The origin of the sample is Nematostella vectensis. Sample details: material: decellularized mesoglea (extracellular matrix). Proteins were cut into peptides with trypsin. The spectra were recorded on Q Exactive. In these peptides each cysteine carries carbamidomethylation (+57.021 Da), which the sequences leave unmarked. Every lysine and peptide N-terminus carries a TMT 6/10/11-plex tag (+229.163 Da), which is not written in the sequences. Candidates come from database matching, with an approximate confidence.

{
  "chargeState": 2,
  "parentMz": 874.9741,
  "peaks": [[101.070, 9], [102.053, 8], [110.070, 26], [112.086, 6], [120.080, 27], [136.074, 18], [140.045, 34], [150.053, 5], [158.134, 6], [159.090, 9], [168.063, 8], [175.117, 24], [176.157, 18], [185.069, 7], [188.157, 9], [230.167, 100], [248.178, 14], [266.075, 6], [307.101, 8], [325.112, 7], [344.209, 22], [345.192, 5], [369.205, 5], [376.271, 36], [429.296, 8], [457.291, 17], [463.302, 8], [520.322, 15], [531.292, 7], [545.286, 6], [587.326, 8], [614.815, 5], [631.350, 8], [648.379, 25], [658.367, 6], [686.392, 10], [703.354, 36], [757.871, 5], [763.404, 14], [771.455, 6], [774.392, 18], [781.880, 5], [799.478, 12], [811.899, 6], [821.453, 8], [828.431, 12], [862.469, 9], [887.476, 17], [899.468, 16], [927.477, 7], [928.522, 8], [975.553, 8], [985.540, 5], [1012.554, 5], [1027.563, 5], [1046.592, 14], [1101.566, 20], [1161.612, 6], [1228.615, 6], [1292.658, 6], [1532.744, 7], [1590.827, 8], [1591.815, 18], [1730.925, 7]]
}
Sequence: NLMDALVDQGSK (prob. 0.90)
Modified residues: only the fixed ones
Monoisotopic mass: 1747.9544 Da
Intensity explained: 47%
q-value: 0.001
From protein: FAM65 N-terminal domain-containing protein (NEMVEDRAFT_v1g242232, A7S1N8)
Organism: Nematostella vectensis
Neutral mass: 1747.934 Da
Stretches of unproven order: none
Annotated peaks:
mz,ion
376.271,y1
463.302,y2
520.322,y3
648.379,y4
763.404,y5
862.469,y6
975.553,y7
1046.592,y8
1161.612,y9
1292.658,y10
344.209,b1
457.291,b2
703.354,b4
774.392,b5
887.476,b6
1101.566,b8
631.350,y4-NH3
429.296,a2
101.070,immonium Q
230.167,cleaved tag